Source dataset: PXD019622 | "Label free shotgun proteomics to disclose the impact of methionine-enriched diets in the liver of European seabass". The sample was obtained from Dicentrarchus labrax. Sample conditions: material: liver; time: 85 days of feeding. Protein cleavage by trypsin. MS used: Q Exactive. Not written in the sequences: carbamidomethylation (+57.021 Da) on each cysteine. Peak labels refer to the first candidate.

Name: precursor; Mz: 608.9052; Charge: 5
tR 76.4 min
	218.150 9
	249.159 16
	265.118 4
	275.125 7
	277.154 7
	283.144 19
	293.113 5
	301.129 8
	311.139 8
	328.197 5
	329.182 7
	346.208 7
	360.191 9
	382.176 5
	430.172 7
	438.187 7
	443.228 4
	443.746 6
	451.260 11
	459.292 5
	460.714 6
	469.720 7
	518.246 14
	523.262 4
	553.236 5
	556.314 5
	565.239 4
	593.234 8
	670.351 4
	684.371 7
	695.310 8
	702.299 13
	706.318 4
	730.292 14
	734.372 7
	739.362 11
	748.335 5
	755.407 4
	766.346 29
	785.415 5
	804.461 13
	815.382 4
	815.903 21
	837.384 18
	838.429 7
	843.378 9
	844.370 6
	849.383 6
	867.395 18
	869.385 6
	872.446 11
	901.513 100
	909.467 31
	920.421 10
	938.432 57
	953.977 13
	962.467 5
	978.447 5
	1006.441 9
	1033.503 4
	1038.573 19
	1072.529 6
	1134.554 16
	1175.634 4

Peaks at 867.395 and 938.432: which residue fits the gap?
For a gap of 71.037, the match is alanine (A), with residue mass 71.037.

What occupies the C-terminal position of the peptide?
K = lysine.

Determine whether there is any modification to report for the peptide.
Nope.

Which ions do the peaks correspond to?
y2 218.150 | int. YL-CO 249.159 | int. YE-CO 265.118 | int. HH 275.125 | int. YL 277.154 | int. YE 293.113 | int. YH 301.129 | y3-H2O 328.197 | y3-NH3 329.182 | y3 346.208 | int. PVY 360.191 | int. EYH 430.172 | int. YHH 438.187 | int. PPTF 443.228 | y8^2 451.260 | y4 459.292 | b10-H2O^2 460.714 | b10^2 469.720 | b11^2 518.246 | b5 523.262 | int. PPTFI 556.314 | int. YEYH 593.234 | int. PPTFIQ 684.371 | y12^2 734.372 | y7 804.461 | y13^2 815.903 | b9-H2O 849.383 | b9 867.395 | y14^2 872.446 | y8 901.513 | b10-H2O 920.421 | b10 938.432 | y15^2 953.977 | y9 1038.573 | b12 1134.554 | y10 1175.634

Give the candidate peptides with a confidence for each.
1. TANVHTDAGAPVYLYEYHHPPTFIQAK	99%

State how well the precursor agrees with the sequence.
Since the calculated m/z is 608.9049, the error works out to +0.6 ppm.

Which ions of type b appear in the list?
b5, b9, b10, b11 and b12.

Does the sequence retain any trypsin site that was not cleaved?
No missed sites.

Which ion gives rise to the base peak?
It is y8 at m/z 901.513: the last 8 residues (PPTFIQAK), charge 1+.